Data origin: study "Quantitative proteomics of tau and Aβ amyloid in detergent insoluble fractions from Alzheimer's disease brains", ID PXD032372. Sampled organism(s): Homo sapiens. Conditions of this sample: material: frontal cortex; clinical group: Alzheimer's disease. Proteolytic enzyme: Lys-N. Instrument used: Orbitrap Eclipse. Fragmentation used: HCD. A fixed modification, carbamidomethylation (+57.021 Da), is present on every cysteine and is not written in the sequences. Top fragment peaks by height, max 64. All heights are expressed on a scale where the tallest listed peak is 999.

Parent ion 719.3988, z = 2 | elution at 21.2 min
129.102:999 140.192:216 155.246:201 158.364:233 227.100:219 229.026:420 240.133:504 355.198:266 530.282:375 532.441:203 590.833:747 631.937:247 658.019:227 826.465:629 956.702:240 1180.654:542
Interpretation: KEPEKPAKPLTAE (90%)
Modifications: none | Formula: C64H108N16O21 | Precursor error: -3.1 ppm | Explained intensity: 49% | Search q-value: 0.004 | Organism: Homo sapiens | Neutral mass: 1436.783 Da | Order taken from the database: K1-E2, E4-K5, P6-K8, P9-E13
Peak assignments:
| m/z | ion |
|---|---|
| 240.13 | b2-H2O |
| 355.20 | b3 |
| 530.28 | y5 |
| 590.83 | y11^2 |
| 826.47 | y8 |
| 1180.65 | y11 |